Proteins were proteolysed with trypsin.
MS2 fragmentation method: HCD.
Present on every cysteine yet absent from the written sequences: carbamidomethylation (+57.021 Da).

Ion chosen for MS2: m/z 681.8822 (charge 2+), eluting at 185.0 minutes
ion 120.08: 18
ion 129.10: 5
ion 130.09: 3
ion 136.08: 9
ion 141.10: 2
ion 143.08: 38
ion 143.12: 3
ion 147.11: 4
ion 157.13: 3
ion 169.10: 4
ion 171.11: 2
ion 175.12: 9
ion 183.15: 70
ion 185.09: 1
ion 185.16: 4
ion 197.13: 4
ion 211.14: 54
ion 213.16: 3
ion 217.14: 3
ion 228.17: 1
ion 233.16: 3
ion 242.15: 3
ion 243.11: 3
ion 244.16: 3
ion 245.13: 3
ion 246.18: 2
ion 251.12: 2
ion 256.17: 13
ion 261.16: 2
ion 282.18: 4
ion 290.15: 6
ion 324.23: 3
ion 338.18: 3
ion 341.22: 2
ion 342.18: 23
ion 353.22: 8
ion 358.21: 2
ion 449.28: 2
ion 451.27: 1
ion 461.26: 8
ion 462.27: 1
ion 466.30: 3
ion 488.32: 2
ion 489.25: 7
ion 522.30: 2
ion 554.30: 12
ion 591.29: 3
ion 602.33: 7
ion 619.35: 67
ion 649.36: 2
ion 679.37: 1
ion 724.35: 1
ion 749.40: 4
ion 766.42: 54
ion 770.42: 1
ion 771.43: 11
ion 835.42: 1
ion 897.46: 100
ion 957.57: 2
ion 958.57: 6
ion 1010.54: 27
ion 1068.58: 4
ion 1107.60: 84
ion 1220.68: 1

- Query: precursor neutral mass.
  1361.750 Da, which is the difference m/z − 1.00728 multiplied by 2.

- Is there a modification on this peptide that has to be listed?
  Yes, report carbamylation on the N-terminus.

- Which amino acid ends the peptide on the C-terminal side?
  R (arginine).

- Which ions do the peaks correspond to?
  175.12 [y1], 338.18 [y2], 451.27 [y3], 522.30 [y4], 619.35 [y5], 766.42 [y6], 897.46 [y7], 1010.54 [y8], 1107.60 [y9], 554.30 [y9^2+], 1220.68 [y10], 143.08 [b1], 256.17 [b2], 353.22 [b3], 466.30 [b4], 602.33 [y5-NH3], 749.40 [y6-NH3], 228.17 [a2], 141.10 [int(PA-CO)], 169.10 [int(PA)], 183.15 [int(LP-CO)], 211.14 [int(LP)], 217.14 [int(IM-CO)], 245.13 [int(IM)], 282.18 [int(PAL)], 324.23 [int(LPI)], 342.18 [int(PIM)], 489.25 [int(PIMF)], 120.08 [immonium F], 136.08 [immonium Y]

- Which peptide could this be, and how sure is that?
  [+43.0058]-VLPIMFPALYR
Confidence: very strong, 99%
Next best: nothing close

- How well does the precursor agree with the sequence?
  By calculation the m/z is 681.8838, which means an error of -2.3 ppm.

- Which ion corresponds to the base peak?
  The ion y7 accounts for m/z 897.46: the last 7 residues (MFPALYR), charge 1+.